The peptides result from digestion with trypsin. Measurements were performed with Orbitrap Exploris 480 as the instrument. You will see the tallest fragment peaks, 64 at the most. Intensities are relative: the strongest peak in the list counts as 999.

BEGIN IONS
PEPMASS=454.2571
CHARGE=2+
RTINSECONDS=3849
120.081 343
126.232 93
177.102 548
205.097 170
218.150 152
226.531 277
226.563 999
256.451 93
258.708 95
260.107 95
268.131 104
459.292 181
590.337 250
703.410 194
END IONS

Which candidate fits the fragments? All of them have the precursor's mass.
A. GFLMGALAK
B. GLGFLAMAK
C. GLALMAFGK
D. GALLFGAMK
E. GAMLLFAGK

A, i.e. GFLMGALAK.

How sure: 0.99
Labelled peaks:
m/z 120.081: immonium F
m/z 177.102: a2
m/z 205.097: b2
m/z 218.150: y2
m/z 260.107: MGA internal
m/z 459.292: y5
m/z 590.337: y6
m/z 703.410: y7